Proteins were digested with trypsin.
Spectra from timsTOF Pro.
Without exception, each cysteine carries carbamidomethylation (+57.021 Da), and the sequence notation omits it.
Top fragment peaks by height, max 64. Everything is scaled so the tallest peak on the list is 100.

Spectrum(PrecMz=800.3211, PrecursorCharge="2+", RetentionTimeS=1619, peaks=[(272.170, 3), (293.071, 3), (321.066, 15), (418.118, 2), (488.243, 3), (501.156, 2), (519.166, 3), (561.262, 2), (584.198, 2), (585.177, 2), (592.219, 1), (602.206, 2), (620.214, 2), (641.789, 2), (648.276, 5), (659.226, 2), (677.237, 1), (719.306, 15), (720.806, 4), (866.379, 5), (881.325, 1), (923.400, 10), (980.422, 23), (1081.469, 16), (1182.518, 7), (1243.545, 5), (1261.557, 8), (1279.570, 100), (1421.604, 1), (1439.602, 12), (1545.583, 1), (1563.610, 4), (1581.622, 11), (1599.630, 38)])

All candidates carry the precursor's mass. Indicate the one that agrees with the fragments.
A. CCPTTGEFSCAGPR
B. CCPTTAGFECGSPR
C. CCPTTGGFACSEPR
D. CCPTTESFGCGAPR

Selected: C, CCPTTGGFACSEPR. Ion matches (b and y): 12 for A, 10 for B, 17 for C and 10 for D.

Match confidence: confident
Fragment ions: 272.17 (y2 +PR) | 488.24 (y4 +SE) | 648.28 (y5 +C) | 719.31 (y6 +A) | 866.38 (y7 +F) | 923.40 (y8 +G) | 980.42 (y9 +G) | 1081.47 (y10 +T) | 1182.52 (y11 +T) | 1279.57 (y12 +P) | 1439.60 (y13 +C) | 321.07 (b2 +CC) | 418.12 (b3 +P) | 519.17 (b4 +T) | 620.21 (b5 +T) | 677.24 (b6 +G) | 881.33 (b8 +GF) | 1261.56 (y12-H2O) | 501.16 (b4-H2O) | 602.21 (b5-H2O) | 659.23 (b6-H2O) | 293.07 (a2) | 592.22 (a5) | 1599.63 (precursor) | 561.26 (PTTGGF internal)